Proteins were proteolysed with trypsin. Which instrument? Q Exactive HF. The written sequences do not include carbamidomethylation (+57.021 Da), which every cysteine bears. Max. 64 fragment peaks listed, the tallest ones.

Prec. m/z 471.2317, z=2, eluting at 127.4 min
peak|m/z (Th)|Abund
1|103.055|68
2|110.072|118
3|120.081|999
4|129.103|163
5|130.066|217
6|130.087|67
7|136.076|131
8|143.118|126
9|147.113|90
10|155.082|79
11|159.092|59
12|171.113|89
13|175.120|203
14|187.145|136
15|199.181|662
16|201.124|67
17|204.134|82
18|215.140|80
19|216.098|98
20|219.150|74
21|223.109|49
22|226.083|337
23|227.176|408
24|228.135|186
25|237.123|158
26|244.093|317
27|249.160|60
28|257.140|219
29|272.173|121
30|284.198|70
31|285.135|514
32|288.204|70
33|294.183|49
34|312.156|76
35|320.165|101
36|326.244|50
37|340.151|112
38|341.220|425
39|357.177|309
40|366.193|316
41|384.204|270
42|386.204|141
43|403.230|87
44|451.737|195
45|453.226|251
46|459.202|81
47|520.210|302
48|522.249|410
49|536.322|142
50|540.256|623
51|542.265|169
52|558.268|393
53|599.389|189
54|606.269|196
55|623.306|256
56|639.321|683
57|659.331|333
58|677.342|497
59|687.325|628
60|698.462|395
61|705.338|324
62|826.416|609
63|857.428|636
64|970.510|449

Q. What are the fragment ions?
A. 110.072 imm(H) | 120.081 imm(F) | 237.123 y2 | 257.140 a2 | 285.135 b2 | 366.193 b3-H2O | 384.204 b3 | 453.226 b4-H2O | 540.256 b5-H2O | 558.268 b5 | 639.321 y6-H2O | 677.342 a6 | 687.325 b6-H2O | 705.338 b6

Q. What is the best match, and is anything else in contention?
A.
#1 HFVSSFFA 0.95